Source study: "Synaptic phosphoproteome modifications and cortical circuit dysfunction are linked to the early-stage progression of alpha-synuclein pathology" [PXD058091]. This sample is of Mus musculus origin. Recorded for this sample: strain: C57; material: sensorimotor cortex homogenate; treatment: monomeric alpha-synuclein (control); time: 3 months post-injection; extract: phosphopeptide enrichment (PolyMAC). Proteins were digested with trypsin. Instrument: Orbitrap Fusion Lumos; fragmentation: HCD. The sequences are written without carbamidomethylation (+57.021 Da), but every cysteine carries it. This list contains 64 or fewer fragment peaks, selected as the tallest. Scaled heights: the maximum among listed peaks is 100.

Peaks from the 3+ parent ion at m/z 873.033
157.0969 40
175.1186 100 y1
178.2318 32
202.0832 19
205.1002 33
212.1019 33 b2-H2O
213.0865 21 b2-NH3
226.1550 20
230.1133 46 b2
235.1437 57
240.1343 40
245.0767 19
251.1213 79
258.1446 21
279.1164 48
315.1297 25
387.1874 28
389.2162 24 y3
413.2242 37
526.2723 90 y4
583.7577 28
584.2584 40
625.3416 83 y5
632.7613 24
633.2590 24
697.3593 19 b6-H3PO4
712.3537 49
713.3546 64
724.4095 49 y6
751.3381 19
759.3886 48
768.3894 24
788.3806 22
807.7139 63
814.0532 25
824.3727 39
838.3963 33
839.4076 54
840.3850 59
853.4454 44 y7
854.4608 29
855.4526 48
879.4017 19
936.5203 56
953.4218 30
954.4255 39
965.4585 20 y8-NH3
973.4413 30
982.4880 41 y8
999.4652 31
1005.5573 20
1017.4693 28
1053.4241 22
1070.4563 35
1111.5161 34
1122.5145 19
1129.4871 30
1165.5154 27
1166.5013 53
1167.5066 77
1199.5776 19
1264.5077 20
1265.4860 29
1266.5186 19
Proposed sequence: TQELRS[Phospho]AKDS[Phospho]DDEEEVVHVDR
Confidence in the match: 0.98
Molecular formula: C99H163N31O48P2 | Calculated mass: 2616.0742 Da | Backbone bonds with an ion: 8 of 20 | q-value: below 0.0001 | Source protein: Syntaxin-1B (Stx1b, P61264) | Protein's organism: Mus musculus